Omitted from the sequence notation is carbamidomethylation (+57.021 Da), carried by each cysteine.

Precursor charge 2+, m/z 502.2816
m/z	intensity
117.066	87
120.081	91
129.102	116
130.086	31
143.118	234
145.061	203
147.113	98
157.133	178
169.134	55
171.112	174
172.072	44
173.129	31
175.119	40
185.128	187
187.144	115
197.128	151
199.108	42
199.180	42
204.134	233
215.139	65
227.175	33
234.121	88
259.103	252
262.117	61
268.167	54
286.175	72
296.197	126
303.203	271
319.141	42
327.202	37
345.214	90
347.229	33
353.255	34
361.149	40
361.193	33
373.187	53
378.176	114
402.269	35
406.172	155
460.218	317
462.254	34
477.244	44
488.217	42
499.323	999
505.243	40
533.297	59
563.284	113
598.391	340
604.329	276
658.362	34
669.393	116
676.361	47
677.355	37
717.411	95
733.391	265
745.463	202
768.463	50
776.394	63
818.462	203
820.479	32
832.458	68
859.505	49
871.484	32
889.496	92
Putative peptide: SGNFVPVVGK
Conf.: 0.99
Error: -1.2 ppm | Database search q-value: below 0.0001 | Order not shown by the fragments: S1-G2
Identified fragments: {"499.323": "y5", "598.391": "y6", "303.203": "y3", "259.103": "b3", "204.134": "y2", "145.061": "b2", "745.463": "y7", "406.172": "b4", "197.128": "internal VP", "296.197": "internal VPV", "129.102": "y1-H2O", "378.176": "a4", "147.113": "y1", "120.081": "imm(F)", "117.066": "a2", "286.175": "y3-NH3", "262.117": "internal NF", "169.134": "internal VP-CO", "859.505": "y8", "477.244": "a5", "172.072": "internal GN", "319.141": "internal GNF", "488.217": "b5-NH3", "505.243": "b5", "402.269": "y4", "130.086": "y1-NH3"}

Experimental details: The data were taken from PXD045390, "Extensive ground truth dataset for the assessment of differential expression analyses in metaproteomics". The digestion used trypsin. Fragmentation: HCD; instrument: Orbitrap Exploris 480.